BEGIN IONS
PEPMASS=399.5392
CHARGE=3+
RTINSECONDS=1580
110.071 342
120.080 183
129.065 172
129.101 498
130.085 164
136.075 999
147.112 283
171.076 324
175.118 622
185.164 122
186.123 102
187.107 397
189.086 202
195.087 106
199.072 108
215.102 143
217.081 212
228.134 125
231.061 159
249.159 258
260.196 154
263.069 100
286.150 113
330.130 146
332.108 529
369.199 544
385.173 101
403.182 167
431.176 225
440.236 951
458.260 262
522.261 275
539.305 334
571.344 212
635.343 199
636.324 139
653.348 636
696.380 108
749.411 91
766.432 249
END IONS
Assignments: 175.118 = y1, 369.199 = y3, 440.236 = y4, 539.305 = y5, 653.348 = y6, 766.432 = y7, 217.081 = b2, 332.108 = b3, 431.176 = b4, 636.324 = y6-NH3, 749.411 = y7-NH3, 199.072 = b2-H2O, 189.086 = a2, 403.182 = a4, 129.065 = internal AG, 187.107 = internal DV-CO, 195.087 = internal GH, 215.102 = internal DV, 228.134 = internal LN, 231.061 = internal DD, 330.130 = internal DDV, 110.071 = immonium H
Rank 1: TDDVLNVAGHR (prob. 99%)
Mods: none; Formula: C49H81N17O18; Precursor error: +1.0 ppm; Share of listed intensity explained: 60%; Bond coverage: 8 of 10; Order not fixed by the main ion series: T1-D2, G9-H10

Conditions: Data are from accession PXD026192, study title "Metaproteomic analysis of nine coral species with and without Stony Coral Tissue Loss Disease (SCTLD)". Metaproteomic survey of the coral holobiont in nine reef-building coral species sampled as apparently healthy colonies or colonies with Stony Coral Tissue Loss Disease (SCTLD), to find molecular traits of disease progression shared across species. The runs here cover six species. Sample details: organism: Dichocoenia stokesii; material: coral nubbin (tissue with skeleton). Digestion enzyme: trypsin. The experiment used Orbitrap Fusion Lumos as its mass spectrometer.